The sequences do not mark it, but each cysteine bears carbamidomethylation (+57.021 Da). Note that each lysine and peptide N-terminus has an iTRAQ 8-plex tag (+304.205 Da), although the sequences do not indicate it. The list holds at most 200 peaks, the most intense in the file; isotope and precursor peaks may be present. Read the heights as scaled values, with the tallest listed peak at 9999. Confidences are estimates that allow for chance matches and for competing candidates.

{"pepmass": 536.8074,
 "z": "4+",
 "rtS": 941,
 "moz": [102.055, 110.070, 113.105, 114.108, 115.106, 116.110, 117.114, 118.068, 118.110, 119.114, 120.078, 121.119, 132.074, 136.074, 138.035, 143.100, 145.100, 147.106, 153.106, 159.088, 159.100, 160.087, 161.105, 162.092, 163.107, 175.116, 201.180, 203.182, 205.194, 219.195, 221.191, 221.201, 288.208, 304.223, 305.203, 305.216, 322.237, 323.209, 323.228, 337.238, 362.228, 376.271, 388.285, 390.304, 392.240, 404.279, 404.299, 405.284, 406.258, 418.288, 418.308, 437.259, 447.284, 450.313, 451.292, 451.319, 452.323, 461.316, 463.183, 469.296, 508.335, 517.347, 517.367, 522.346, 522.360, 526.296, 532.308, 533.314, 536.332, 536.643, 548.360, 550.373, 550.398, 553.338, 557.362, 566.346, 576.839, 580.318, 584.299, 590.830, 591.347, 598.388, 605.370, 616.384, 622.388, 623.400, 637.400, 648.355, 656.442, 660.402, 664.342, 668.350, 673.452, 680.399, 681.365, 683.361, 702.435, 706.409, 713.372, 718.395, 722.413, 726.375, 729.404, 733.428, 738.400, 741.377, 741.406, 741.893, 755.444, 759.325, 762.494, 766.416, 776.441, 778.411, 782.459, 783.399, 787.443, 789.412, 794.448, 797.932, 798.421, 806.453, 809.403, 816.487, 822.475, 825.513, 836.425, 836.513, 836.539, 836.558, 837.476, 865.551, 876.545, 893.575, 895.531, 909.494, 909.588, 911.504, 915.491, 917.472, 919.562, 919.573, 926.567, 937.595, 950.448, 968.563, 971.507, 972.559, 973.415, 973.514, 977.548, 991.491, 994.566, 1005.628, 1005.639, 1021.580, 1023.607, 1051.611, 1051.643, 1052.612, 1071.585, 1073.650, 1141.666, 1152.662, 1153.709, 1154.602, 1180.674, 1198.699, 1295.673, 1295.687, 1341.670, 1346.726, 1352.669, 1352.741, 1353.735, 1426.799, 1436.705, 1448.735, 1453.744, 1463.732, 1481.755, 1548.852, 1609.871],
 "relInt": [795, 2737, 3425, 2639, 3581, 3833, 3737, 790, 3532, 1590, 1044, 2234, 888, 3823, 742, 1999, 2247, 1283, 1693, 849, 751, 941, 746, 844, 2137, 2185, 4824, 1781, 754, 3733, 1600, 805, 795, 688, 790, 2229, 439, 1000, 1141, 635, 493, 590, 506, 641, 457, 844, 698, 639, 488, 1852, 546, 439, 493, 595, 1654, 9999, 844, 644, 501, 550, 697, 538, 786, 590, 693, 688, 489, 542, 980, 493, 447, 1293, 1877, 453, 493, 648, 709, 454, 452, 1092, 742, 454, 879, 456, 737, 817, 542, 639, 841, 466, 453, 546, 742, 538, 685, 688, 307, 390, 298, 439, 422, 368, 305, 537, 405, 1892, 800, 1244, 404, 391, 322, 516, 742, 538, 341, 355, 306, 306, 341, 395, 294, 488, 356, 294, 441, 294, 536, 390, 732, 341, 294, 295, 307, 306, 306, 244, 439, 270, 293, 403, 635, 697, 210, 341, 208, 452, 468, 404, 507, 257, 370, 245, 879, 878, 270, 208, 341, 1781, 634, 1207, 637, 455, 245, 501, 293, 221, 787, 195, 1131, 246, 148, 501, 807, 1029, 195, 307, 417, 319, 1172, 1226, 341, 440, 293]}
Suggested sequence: RLVYTNEN(deam)GEIVK
Confidence in the match: 50%
Runners-up: RLVYTNEN(deam)GELVK 50%
Leucine and isoleucine cannot be told apart here.
Observed mass: 2143.200 Da
Peak annotations for the leading candidate: 451.32 (y1), 116.11 (reporter), 136.07 (immonium Y), 117.11 (reporter), 115.11 (reporter), 118.11 (reporter), 113.11 (reporter), 114.11 (reporter), 121.12 (reporter), 305.22 (tag ion), 741.38 (b10(2+)), 550.40 (y2), 1051.61 (b6), 119.11 (reporter), 1463.73 (b10-18), 1052.61 (b6 isotope), 1453.74 (y10-18), 1295.67 (b8), 590.83 (b7(2+)), 1352.74 (b9), 452.32 (y1 isotope), 656.44 (b3-17), 102.06 (immonium E), 1180.67 (b7), 836.54 (b4), 461.32 (b1), 648.36 (b8(2+)), 337.24 (b3(2+)), 919.56 (b5-18), 469.30 (b5(2+)), 668.35 (b9-17(2+)), 557.36 (b2-17), 532.31 (p-18(4+)), 909.59 (a5), 797.93 (b11(2+)), 937.60 (b5), 1481.76 (b10), 789.41 (b11-17(2+)), 1353.74 (b9 isotope)

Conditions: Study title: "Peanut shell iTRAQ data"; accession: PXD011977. Sample organism: Arachis hypogaea. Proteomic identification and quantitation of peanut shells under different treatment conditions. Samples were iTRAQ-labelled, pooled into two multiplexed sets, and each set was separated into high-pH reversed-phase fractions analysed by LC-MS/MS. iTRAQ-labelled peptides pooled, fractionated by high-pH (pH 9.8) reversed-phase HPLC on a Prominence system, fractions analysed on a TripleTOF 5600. Proteins were digested with trypsin. Instrument used: TripleTOF 5600.